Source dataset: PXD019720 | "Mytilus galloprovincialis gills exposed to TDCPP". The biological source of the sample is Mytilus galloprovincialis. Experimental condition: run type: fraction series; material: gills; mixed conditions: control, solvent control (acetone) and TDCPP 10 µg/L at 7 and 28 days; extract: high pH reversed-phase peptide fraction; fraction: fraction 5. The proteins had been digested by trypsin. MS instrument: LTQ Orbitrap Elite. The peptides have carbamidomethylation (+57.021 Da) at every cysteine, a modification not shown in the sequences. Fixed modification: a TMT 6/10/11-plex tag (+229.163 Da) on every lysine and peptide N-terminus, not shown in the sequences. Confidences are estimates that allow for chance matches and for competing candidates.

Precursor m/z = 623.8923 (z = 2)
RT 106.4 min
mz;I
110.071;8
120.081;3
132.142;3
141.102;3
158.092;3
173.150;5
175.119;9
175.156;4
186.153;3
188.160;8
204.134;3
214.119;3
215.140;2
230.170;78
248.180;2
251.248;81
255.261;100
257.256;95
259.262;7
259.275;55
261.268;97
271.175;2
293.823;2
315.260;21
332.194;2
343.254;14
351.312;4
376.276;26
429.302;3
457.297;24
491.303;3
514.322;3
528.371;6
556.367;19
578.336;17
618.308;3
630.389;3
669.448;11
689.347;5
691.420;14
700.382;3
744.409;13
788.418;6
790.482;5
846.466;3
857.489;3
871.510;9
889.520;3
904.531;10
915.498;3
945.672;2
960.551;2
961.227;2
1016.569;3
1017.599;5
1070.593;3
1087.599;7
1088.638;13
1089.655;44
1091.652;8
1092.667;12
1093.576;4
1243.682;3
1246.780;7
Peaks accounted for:
230.17	whole tag
315.26	a1
343.25	b1
376.28	y1
429.30	a2
457.30	b2
491.30	y2
528.37	a3
556.37	b3
578.34	y3
669.45	b4
691.42	y4
790.48	y5
871.51	b6
904.53	y6
1246.78	prec
Best match: INVISDK, probability 98%
Theoretical neutral mass: 1245.7698 Da
Explained intensity: 29%
Bonds covered: 6 of 6
Order not fixed by the main ion series: none
Likely co-fragmented peptide: GLGGTEITLR (2+), giving y1 175.12, b4 514.32, b6 744.41, y8 846.47, b7 857.49